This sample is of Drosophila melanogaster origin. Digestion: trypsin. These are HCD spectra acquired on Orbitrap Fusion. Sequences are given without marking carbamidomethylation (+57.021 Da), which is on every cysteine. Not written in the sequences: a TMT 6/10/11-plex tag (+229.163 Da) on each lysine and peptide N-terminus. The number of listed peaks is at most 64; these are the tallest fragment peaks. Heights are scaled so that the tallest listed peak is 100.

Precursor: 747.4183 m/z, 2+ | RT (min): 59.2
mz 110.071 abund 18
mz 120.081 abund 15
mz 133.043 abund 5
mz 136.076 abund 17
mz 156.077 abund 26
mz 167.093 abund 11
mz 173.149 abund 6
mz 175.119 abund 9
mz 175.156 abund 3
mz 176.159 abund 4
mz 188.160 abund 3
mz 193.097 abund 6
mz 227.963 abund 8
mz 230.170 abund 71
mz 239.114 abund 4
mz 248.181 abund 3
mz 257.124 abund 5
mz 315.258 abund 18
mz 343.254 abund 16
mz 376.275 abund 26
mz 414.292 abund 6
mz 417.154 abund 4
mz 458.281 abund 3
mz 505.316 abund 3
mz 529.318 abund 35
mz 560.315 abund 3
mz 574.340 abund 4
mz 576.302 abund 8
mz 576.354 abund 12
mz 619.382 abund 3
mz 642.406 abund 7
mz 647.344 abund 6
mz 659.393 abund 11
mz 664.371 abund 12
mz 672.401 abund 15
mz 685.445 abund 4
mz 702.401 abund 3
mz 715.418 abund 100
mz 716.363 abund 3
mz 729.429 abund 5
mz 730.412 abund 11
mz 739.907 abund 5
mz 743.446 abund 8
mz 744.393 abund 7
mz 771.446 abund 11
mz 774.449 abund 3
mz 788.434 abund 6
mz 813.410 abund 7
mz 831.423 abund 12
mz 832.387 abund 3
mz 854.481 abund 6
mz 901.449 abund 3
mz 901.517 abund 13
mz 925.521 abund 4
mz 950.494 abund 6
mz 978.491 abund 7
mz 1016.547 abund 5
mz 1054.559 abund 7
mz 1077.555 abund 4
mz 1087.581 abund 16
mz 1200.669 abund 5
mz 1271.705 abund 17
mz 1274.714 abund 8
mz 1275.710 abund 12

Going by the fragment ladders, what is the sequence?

A precursor at m/z 747.4183 with charge 2+ means a neutral mass of 1492.822 Da.

y ladder (C-terminus first), start = water + proton (19.018):
y1 376.275: +357.257 = K(+229.16)
y2 505.316: +129.041 = E
y3 576.354: +71.038 = A
Difference between MH+ and the last y ion: 917.48 = a stretch of undetermined residues

From a start of one proton (1.007), the b ions read from the N-terminal end:
b1 343.254: +342.247 = L/I with the terminal +229.16
b2 414.292: +71.038 = A
b3 529.318: +115.026 = D
b4 642.406: +113.088 = L/I
b5 771.446: +129.040 = E

Given the precursor mass, the b ion at 771.446 and the y ion at 576.354 break bonds that are 147.04 apart: M(+15.99)

With a calculated mass of 1492.821 Da, IADLEM[+15.9949]AEK is the matched peptide. The steps do not tell L from I, so the letters chosen there are not shown by the ladders.

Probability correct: 99%
Peak assignments:
y1	376.275
y2	505.316
y3	576.354
b1	343.254
b2	414.292
b3	529.318
b4	642.406
b5	771.446
y4-CH4SO	659.393
y5-CH4SO	788.434
y6-CH4SO	901.517
y7-CH4SO	1016.547
y8-CH4SO	1087.581
b6-CH4SO	854.481
b7-CH4SO	925.521
b8-CH4SO	1054.559
a1	315.258
a5	743.446
precursor-CH4SO^2	715.418
intact tag	230.170